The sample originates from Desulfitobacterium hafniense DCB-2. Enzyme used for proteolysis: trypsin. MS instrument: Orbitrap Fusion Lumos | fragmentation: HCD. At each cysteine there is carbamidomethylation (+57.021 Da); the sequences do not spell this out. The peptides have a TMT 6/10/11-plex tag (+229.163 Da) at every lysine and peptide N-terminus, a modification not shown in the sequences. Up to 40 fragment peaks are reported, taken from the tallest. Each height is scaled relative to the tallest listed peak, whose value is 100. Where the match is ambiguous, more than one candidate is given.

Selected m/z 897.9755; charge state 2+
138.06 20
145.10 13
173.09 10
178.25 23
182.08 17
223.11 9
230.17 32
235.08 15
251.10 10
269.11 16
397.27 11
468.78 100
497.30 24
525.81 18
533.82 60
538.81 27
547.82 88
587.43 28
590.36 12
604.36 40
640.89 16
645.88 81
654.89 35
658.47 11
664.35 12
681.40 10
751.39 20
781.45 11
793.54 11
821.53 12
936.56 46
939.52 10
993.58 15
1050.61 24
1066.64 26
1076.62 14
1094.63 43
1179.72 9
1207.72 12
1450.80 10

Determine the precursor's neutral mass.
Take the m/z, subtract 1.00728, multiply what remains by 2, and you get 1793.936 Da.

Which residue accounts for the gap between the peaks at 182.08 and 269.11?
The observed gap, 87.03, agrees with the residue mass of serine (S), 87.03.

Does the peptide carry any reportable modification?
Yes. To be listed: oxidation on M10.

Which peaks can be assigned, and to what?
145.10: internal TA-CO, 173.09: internal TA, 182.08: y1, 230.17: tag ion, 235.08: internal M(+15.99)S, 251.10: y2-H2O, 269.11: y2, 538.81: b6-H2O++, 547.82: b6++, 587.43: b1, 604.36: b7++, 645.88: b8-H2O++, 654.89: b8++, 658.47: b2, 681.40: b9-H2O++, 793.54: a3, 821.53: b3, 936.56: b4, 993.58: b5, 1066.64: a6, 1076.62: b6-H2O, 1094.63: b6, 1179.72: a7, 1207.72: b7

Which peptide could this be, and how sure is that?
KAYDGTITAM(+15.99)SY
Confidence: 99%

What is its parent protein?
CO-methylating acetyl-CoA synthase (Dhaf_2797, B8FXA2), residues 24 to 35.

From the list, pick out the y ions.
y1 and y2.

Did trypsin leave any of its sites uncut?
missed=1; after K1.